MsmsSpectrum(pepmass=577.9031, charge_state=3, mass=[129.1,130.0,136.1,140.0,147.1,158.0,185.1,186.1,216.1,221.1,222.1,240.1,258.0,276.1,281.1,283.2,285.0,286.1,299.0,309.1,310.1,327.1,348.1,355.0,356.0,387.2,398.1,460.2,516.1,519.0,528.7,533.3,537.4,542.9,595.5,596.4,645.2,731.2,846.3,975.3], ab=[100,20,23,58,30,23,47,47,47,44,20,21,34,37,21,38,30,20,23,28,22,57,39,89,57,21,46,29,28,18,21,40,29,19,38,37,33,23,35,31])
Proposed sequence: ETNVSKEDT[+79.9663]DQEEK
Chance of being right: 75%
Also possible: ETNVS[+79.9663]KEDTDQEEK (20%)
Same sequence; the site is what is uncertain.
Source protein: PC4 and SFRS1-interacting protein (Psip1, Q99JF8)
Protein's organism: Mus musculus
Neutral mass: 1730.687 Da
Peaks accounted for for the first candidate: y1-H2O (129.1) | b3-H2O (327.1) | y4 (533.3) | y2 (276.1) | y10++ (645.2) | y1 (147.1) | y8++ (537.4) | y4-NH3 (516.1) | y6-H3PO4 (731.2) | y3-H2O (387.2) | b9++ (542.9)

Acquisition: This one is from Mus musculus. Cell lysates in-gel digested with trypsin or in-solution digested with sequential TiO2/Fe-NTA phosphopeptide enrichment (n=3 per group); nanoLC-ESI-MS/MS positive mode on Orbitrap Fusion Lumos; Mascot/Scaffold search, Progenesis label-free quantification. Experimental condition: material: endothelial cells; extract: phosphopeptide enrichment, TiO2. Which instrument? Orbitrap Fusion Lumos. Fragment m/z values are accurate only to about 0.5.